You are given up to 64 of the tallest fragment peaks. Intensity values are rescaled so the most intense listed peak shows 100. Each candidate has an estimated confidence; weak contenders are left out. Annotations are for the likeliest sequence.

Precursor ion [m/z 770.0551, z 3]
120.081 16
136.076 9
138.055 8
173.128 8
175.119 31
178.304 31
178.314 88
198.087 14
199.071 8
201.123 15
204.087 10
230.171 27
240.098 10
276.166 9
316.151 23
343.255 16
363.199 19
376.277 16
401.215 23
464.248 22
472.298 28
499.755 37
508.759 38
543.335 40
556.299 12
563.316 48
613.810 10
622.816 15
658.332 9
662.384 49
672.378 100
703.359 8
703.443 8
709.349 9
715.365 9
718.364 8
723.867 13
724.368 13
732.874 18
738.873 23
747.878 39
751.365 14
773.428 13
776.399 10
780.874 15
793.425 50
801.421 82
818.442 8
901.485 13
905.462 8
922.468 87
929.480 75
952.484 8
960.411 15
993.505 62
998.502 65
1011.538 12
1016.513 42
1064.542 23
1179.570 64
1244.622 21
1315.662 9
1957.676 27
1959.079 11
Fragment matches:
ion	m/z
y1 +R	175.119
y2 +T	276.166
y3 +S	363.199
y4 +T	464.248
y5 +V	563.316
y6 +V	662.384
y7 +M	793.425
y8 +E	922.468
y9 +A	993.505
y10 +A	1064.542
y11 +D	1179.570
b1 +[TMT6plex]-I	343.255
b2 +E	472.298
b3 +A	543.335
b4 +E	672.378
b5 +E	801.421
b6 +Q	929.480
b7 +S	1016.513
b9 +LD	1244.622
b10 +A	1315.662
y7-NH3	776.399
b7-H2O	998.502
a5	773.428
a6	901.485
internal SL-CO	173.128
internal SL	201.123
internal SLD	316.151
whole tag	230.171
Call: [TMT6plex]-IEAEEQSLDAAEMVVTSTR (99%)
Modifications: a TMT 6/10/11-plex tag on the N-terminus; Chemical formula: C93[13C]4H163N24[15N]O37S; Theoretical neutral mass: 2307.1467 Da; Error: -1.4 ppm; Intensity explained: 63%; Observed mass: 2307.143 Da; Residues whose order the peaks leave open: none

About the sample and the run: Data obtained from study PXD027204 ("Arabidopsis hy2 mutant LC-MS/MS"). Taxon: Arabidopsis thaliana. Sample details: strain: Col-4; material: seedlings; genotype: wild type; medium: half-strength Murashige and Skoog, 1% sucrose, agar; fraction: 5. The protease used was trypsin. Fragment spectra were generated by HCD and measured on Orbitrap Fusion Lumos.